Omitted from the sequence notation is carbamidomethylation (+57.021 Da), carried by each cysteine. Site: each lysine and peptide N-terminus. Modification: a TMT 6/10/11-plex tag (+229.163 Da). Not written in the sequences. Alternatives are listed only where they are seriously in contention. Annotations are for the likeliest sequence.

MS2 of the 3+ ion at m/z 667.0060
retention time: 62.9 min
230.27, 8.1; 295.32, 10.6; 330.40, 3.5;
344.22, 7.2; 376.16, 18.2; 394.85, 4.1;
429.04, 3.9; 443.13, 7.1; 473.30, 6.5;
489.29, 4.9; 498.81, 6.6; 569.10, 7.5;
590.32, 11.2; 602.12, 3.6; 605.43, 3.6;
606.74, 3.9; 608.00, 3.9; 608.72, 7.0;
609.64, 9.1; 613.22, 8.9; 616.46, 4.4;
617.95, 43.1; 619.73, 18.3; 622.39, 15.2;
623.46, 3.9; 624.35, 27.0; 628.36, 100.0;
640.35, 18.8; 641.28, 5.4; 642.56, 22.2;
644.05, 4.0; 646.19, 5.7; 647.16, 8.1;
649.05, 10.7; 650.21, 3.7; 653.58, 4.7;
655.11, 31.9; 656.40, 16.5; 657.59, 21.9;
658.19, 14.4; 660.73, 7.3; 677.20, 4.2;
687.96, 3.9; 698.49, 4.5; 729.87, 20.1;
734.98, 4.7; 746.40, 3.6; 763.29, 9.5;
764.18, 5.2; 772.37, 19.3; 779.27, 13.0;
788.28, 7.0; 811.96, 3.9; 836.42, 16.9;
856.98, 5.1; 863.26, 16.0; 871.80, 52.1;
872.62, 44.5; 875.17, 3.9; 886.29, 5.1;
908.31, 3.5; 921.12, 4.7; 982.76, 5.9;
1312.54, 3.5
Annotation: 617.95 -> y9²⁺, 729.87 -> y12-H3PO4²⁺, 376.16 -> y1, 656.40 -> y11-H3PO4²⁺, 622.39 -> b10²⁺, 779.27 -> y12²⁺ or y13-H3PO4²⁺, 590.32 -> b3, 295.32 -> y3²⁺, 763.29 -> b13-H3PO4²⁺, 609.64 -> y9-H2O²⁺ or y9-NH3²⁺, 613.22 -> b10-H2O²⁺ or y10-H3PO4²⁺, 344.22 -> b1, 677.20 -> b4, 746.40 -> b5-H2O, 1312.54 -> b11-H3PO4, 908.31 -> b7
Putative IDs: {"NVFSSSGTSFS(+79.97)GRK": "likely", "NVFSSSGTS(+79.97)FSGRK": "long shot", "NVFSSS(+79.97)GTSFSGRK": "long shot"}
From protein: Nuclear pore complex protein Nup153 (NUP153, P49790)
Position in protein: 1453-1466
Protein's organism: Homo sapiens

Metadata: Derived from Homo sapiens. Sample conditions: strain: HEK293T; material: cells; extract: phosphopeptide enrichment (Fe-NTA); fraction: 1. Protease for the digest: trypsin. The measurements used Orbitrap Fusion Lumos as the mass spectrometer and CID for fragmentation. The fragment scans are low resolution (about ±0.5 m/z).